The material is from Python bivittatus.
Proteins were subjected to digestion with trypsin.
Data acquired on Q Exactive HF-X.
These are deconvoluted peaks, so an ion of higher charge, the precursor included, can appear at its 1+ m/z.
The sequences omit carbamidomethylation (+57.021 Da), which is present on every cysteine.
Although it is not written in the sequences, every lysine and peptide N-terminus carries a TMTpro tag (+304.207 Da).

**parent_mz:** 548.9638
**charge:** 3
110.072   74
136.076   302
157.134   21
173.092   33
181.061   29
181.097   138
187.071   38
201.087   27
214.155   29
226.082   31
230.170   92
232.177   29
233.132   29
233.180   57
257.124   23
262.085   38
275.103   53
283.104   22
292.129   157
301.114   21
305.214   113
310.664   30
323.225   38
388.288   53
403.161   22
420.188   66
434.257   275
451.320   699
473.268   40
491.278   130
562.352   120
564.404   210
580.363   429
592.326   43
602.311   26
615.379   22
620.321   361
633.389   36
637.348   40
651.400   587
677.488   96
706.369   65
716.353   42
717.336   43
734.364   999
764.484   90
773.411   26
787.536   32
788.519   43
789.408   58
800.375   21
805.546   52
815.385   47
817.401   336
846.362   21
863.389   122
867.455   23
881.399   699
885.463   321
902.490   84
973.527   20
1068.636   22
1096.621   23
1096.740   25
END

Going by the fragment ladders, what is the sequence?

The precursor is at m/z 548.9638, its charge is 3+, and its neutral mass is 1643.870 Da.

With water plus a proton (19.018) as the starting point, the y ladder from the C-terminus reads:
y1 451.320: +432.302 = K(+304.21)
y2 580.363: +129.043 = E
y3 651.400: +71.037 = A
y4 764.484: +113.084 = L/I
What remains between the final y ion and the whole peptide (MH+)? 880.39 = a stretch of undetermined residues

Reading from the N-terminal end, the b series starts at a proton (1.007):
b1 434.257: +433.250 = E with the terminal +304.21
b2 491.278: +57.021 = G
b3 620.321: +129.043 = E
b4 734.364: +114.043 = N
b5 881.399: +147.035 = M(+15.99)

Matched to EGENM(+15.99)IAEK, 1643.869 Da calc. The masses do not tell L from I, so that choice is not read from the ladders.

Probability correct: 99%
Annotated peaks:
  173.092 internal AE-CO
  187.071 internal GE
  201.087 internal AE
  262.085 internal NM(+15.99)
  283.104 internal GEN-H2O
  301.114 internal GEN
  305.214 cleaved tag
  434.257 b1
  451.320 y1
  473.268 b2-H2O
  491.278 b2
  562.352 y2-H2O
  580.363 y2
  592.326 a3
  602.311 b3-H2O
  620.321 b3
  633.389 y3-H2O
  651.400 y3
  706.369 a4
  716.353 b4-H2O
  717.336 b4-NH3
  734.364 b4
  764.484 y4
  817.401 b5-CH4SO
  863.389 b5-H2O
  881.399 b5